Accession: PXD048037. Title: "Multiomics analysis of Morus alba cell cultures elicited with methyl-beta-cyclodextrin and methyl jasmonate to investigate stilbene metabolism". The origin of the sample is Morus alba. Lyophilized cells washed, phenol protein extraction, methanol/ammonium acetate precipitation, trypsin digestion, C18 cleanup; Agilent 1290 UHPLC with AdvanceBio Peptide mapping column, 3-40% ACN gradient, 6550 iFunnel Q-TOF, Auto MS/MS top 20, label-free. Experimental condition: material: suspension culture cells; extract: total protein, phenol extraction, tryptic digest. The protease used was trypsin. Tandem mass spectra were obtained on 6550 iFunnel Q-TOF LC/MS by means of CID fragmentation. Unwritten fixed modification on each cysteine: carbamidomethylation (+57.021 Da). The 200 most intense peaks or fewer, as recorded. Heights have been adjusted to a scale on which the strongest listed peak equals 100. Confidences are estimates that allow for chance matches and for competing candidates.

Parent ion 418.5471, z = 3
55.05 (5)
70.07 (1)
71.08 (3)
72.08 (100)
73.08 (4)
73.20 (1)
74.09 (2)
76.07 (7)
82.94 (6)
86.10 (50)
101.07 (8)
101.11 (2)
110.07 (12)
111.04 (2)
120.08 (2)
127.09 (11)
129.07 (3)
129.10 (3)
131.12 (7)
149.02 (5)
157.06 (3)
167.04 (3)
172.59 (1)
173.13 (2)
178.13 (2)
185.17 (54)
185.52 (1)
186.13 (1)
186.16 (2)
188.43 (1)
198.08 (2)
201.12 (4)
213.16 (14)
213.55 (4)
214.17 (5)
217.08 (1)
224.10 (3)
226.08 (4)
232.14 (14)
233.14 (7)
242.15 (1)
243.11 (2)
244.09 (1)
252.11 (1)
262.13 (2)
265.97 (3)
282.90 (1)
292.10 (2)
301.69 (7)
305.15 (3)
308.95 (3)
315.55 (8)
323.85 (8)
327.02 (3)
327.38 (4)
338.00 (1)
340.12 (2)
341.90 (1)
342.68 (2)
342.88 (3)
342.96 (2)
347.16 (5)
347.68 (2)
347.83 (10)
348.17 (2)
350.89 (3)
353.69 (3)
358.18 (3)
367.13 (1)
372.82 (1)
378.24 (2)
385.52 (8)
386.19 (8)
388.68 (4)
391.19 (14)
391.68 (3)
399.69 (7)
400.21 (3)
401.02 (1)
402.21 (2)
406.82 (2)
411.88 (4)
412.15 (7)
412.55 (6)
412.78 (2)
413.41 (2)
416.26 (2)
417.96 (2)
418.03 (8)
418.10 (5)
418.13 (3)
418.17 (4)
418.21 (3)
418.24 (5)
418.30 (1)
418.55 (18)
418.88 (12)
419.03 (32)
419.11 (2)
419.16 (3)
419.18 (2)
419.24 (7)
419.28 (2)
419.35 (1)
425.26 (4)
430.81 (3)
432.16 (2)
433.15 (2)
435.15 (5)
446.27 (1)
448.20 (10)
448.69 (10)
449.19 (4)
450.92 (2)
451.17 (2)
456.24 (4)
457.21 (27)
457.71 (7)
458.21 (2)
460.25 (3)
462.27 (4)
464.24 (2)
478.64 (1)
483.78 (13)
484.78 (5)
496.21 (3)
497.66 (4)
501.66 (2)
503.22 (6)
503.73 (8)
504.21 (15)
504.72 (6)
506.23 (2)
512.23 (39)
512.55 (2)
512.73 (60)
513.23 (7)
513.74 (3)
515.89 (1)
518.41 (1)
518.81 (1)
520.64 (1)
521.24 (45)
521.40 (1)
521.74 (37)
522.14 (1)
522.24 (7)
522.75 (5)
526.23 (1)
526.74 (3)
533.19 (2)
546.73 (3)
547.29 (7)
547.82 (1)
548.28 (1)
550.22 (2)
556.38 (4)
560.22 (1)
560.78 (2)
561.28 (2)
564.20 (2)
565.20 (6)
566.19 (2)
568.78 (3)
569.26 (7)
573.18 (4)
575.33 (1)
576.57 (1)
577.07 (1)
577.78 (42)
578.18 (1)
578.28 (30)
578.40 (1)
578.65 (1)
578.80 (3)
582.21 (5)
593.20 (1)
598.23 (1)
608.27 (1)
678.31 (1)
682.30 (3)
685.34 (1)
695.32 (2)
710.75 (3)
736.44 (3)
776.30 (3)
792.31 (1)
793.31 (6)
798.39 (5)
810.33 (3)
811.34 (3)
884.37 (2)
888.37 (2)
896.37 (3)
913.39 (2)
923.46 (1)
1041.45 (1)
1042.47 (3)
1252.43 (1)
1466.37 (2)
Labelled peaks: imm. V at 72.08 | y9-NH3++ at 512.73 | a2 at 185.17 | imm. L/I at 86.10 | y9++ at 521.24 | y10++ at 577.78 | y9-H2O++ at 512.23 | y10++ iso1 at 578.28 | y8++ at 457.21 | precursor+++ at 418.55 | y2 at 232.14 | y7-NH3++ at 391.19 | b2 at 213.16 | imm. H at 110.07 | y9+++ at 347.83 | y8-NH3++ at 448.69 | y8-H2O++ at 448.20 | imm. Q at 101.07 | y9-NH3++ iso1 at 513.23 | y10-NH3++ at 569.26 | y7++ at 399.69 | y5 at 547.29 | precursor-H2O+++ at 412.55 | y3 at 347.16 | y7 at 798.39 | b7-H2O++ at 388.68 | imm. V iso1 at 73.08 | y8-NH3++ iso1 at 449.19 | b4 at 456.24 | int(SI) at 201.12 | y8-NH3 at 896.37 | y10-H2O++ at 568.78 | y9-NH3++ iso2 at 513.74 | y4 at 460.25 | y6++ at 342.68 | y3 iso1 at 348.17 | y8 at 913.39 | int(QD) at 244.09 | y9 at 1041.45
Ranking: {"VLQDNHSIDGR": 0.99}
Monoisotopic mass: 1252.6160 Da
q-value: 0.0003
Protein: Uncharacterized RNA-binding protein (L484_003718, W9S372)
Residues: 63-73
Stretches of unproven order: G10-R11